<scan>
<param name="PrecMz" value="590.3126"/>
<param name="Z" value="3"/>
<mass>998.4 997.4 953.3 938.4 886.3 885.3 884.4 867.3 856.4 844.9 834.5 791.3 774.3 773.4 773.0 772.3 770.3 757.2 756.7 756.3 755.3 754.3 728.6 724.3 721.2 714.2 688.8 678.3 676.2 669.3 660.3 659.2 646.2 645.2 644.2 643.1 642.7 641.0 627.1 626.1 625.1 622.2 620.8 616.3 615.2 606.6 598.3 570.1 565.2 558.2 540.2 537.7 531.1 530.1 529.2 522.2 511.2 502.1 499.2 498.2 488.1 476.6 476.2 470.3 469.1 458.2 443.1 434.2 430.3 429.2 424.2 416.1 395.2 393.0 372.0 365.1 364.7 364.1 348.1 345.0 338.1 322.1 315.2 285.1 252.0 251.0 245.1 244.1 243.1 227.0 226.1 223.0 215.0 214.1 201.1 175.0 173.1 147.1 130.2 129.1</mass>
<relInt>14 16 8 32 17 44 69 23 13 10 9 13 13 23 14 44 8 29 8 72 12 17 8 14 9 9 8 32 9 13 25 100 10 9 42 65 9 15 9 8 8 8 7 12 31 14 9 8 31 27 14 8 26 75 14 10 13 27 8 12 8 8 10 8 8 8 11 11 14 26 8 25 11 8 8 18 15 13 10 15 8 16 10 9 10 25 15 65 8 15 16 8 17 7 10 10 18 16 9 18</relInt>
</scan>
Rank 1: DYNHIIQLLTENAPK (almost certain)
Modified residues: none; Chemical formula: C79H125N21O25; Calculated monoisotopic mass: 1767.9155 Da; Precursor error: +0.2 ppm; Explained intensity: 43%; Protein: L-lysine 2,3-aminomutase (Tery_4391, Q10WJ5); Location: 80-94; Observed mass: 1767.916 Da; Order taken from the database: D1-N3
Peak labels: 147.1 (y1+); 244.1 (y2+); 251.0 (a2+); 315.2 (y3+); 322.1 (b5++); 393.0 (b3+); 429.2 (y4+); 443.1 (y8++ or b7++); 530.1 (b4+); 531.1 (b4+ iso1); 540.2 (y5-H2O+); 558.2 (y5+); 615.2 (a5+); 620.8 (y11++); 625.1 (b5-H2O+); 626.1 (b5-NH3+); 643.1 (b5+); 659.2 (y6+); 660.3 (y6+ iso1); 688.8 (y12++); 756.3 (b6+); 772.3 (y7+); 884.4 (b7+); 997.4 (b8+)

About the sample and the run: Biological source: Trichodesmium erythraeum IMS101. Sample details: strain: IMS101. Proteolysis: trypsin. Data acquired on Orbitrap Fusion. Expect fragment mass errors of up to 0.5 m/z.